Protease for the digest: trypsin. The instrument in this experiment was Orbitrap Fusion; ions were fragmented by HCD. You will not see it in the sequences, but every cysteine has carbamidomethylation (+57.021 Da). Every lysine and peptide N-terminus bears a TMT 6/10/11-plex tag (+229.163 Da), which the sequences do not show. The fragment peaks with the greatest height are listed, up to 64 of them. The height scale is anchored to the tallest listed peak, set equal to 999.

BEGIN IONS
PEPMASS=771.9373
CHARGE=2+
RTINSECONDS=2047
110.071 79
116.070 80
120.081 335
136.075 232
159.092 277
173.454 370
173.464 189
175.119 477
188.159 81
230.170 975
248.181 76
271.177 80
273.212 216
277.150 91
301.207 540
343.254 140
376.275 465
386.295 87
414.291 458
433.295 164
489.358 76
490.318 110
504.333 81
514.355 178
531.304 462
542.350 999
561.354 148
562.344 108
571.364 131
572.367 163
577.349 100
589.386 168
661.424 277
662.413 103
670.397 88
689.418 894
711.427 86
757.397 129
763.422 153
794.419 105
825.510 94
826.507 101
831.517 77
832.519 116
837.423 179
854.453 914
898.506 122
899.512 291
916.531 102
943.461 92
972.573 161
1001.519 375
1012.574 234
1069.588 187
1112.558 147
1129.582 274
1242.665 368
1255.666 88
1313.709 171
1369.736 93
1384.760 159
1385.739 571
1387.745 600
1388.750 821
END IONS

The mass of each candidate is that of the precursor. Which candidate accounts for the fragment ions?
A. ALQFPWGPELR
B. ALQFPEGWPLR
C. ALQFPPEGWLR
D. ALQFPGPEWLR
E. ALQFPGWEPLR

C, which is ALQFPPEGWLR. How many b and y ions does each candidate match? 11 for A, 11 for B, 14 for C, 12 for D and 11 for E.

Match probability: 0.99
Ion assignments: y1 175.12, y4 531.30, y6 757.40, y7 854.45, y8 1001.52, y9 1129.58, y10 1242.67, b1 301.21, b2 414.29, b3 542.35, b4 689.42, b7 1012.57, b8 1069.59, b9 1255.67, y2-17 271.18, y7-17 837.42, y9-17 1112.56, a1 273.21, a2 386.30, a3 514.36, a4 661.42, p-17^2 763.42, immonium F 120.08, immonium W 159.09, whole tag 230.17